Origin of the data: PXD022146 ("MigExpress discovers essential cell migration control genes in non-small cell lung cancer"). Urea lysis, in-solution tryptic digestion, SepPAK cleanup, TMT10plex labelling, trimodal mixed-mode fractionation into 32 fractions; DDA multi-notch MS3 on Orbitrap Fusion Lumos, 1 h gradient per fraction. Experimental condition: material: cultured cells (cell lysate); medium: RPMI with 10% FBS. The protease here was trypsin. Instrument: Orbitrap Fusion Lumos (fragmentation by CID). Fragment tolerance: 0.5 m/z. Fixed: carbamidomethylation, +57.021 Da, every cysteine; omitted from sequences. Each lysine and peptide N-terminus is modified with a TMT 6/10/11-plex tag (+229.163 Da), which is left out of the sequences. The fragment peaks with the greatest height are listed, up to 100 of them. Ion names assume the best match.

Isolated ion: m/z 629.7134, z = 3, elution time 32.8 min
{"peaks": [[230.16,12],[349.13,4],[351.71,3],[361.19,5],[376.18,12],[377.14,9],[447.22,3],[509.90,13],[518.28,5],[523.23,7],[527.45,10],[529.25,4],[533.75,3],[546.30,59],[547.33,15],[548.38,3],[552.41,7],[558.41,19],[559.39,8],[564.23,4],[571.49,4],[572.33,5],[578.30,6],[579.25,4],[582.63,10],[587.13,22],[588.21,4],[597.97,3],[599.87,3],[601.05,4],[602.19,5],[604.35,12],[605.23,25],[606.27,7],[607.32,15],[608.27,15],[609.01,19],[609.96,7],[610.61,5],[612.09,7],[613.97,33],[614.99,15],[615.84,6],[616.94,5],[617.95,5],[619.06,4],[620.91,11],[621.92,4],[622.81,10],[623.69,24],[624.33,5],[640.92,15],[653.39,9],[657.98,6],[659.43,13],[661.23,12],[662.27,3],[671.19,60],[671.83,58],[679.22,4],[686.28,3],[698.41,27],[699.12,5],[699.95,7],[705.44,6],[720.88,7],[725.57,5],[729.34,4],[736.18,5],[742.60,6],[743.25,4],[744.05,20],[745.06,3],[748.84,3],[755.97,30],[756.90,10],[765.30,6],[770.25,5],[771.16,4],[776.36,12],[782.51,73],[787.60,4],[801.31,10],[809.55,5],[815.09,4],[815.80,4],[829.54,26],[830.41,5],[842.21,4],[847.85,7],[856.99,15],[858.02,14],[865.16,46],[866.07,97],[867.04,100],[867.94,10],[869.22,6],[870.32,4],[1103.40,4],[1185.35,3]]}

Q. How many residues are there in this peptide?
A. Peptide length = 10 residues.

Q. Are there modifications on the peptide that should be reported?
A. Nope.

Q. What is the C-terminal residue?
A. The residue is lysine (K).

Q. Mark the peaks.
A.
376.18 y_1
509.90 y_5++
546.30 y_3
547.33 y_3 isotope
607.32 b_3
613.97 b_6++
623.69 precursor-H2O+++
640.92 y_7++
661.23 y_4
662.27 y_4 isotope
671.19 b_7++
699.95 b_8++
705.44 y_8++
755.97 y_9++
770.25 b_4
771.16 b_4 isotope

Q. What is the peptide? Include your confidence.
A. FTEYVKDGLK, confident

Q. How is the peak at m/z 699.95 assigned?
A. The peak at m/z 699.95 comes from b_8++, that is, the first 8 residues (FTEYVKDG), charge 2+.